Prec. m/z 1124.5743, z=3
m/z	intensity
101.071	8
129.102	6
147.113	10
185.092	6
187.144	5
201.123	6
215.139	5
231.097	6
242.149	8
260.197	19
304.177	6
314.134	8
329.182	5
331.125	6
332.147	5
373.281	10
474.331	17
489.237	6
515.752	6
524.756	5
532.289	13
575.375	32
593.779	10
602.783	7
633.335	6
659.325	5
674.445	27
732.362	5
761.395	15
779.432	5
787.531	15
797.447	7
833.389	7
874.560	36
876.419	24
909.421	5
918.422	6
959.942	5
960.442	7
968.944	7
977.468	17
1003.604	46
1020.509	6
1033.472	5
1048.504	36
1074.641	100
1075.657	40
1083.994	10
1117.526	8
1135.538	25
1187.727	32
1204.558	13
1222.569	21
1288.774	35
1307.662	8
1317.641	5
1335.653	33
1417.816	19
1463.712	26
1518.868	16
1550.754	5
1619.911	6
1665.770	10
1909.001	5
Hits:
* FRLDTQDTASSLQSDSTTETIAESIVTTILK [0.99]
Elemental formula: C143H239N37O56 | Monoisotopic mass: 3370.6991 Da | Precursor error: +0.6 ppm | Intensity explained: 91% | Protein match: Synemin (Synm, Q70IV5) | Observed mass: 3370.701 Da | Order not fixed by the main ion series: F1-R2, L3-D4
Fragment ions:
101.071 → Q immonium
129.102 → y1-H2O
147.113 → y1
187.144 → y3++
201.123 → int(SL)
215.139 → int(TI)
231.097 → int(TE)
242.149 → int(LQ)
260.197 → y2
304.177 → b2
314.134 → int(TTE-H2O)
329.182 → int(SLQ)
331.125 → int(QSD)
332.147 → int(TTE)
373.281 → y3
474.331 → y4
489.237 → b8++
515.752 → b9-H2O++
524.756 → b9++
532.289 → b4
575.375 → y5
602.783 → b11-H2O++
633.335 → b5
659.325 → b12-H2O++
674.445 → y6
732.362 → b13++
761.395 → b6
787.531 → y7
833.389 → b15++
874.560 → y8
876.419 → b7
918.422 → b17-H2O++
960.442 → b8-NH3
968.944 → b18-H2O++
977.468 → b8
1003.604 → y9
1020.509 → a9
1033.472 → b19-H2O++
1048.504 → b9
1074.641 → y10
1083.994 → b20-H2O++
1117.526 → b10-H2O
1135.538 → b10
1187.727 → y11
1204.558 → b11-H2O
1222.569 → b11
1288.774 → y12
1307.662 → a12
1317.641 → b12-H2O
1335.653 → b12
1417.816 → y13
1463.712 → b13
1518.868 → y14
1550.754 → b14
1619.911 → y15
1665.770 → b15
1909.001 → y18

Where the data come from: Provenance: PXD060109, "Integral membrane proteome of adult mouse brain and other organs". Species: Mus musculus. Sample details: genotype: wild type; material: bladder; extract: integral membrane fraction (carbonate-extracted); time: adult. Peptides were generated by digestion with trypsin.